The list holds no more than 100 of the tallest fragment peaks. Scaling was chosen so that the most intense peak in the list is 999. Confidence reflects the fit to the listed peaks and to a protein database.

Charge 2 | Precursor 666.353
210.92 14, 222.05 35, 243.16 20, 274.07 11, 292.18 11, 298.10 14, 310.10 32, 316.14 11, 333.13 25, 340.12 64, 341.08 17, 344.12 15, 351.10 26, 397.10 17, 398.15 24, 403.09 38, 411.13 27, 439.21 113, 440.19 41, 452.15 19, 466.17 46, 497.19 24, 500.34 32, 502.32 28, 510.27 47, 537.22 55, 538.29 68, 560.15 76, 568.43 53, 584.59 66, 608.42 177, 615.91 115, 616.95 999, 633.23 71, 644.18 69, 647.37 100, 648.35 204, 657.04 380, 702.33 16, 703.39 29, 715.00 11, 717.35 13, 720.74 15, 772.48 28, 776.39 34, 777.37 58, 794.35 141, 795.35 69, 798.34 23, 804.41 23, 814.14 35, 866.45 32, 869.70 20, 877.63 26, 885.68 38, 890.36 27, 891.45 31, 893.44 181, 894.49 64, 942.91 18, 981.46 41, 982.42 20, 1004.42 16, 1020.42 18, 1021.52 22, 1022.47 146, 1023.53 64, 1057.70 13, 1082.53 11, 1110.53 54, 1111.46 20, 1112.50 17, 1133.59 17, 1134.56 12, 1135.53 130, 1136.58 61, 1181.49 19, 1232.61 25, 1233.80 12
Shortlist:
- VPLEVQEADEAK[Label:2H(4)] (0.99)
Intensity explained: 67%
Cleavages seen: 9 of 11
Protein: Valine--tRNA ligase (VARS1, P26640)
Residues: 1231-1242
Species: Homo sapiens
Neutral mass: 1330.691 Da
Annotated peaks: 616.95 -> y11^2, 657.04 -> parent-H2O^2, 648.35 -> b6-H2O, 893.44 -> y8, 1022.47 -> y9, 794.35 -> y7, 1135.53 -> y10, 439.21 -> b4, 795.35 -> b7, 538.29 -> b5, 894.49 -> y8 isotope, 1023.53 -> y9 isotope, 1136.58 -> y10 isotope, 537.22 -> y5, 1110.53 -> b10, 568.43 -> y10^2, 510.27 -> a5, 466.17 -> y4, 440.19 -> b4 isotope, 981.46 -> b9, 222.05 -> y2, 776.39 -> y7-H2O, 310.10 -> b3, 866.45 -> b8, 351.10 -> y3, 333.13 -> y3-H2O, 1232.61 -> y11, 1111.46 -> b10 isotope, 982.42 -> b9 isotope, 1233.80 -> y11 isotope

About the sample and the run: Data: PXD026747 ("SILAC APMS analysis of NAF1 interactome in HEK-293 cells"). Organism: Homo sapiens. Experimental condition: strain: Flp-In T-REx 293; material: cells; time: 3 h induction. Proteins were proteolysed with trypsin. MS used: LTQ Orbitrap Elite. MS2 resolution: low (0.5 m/z tolerance).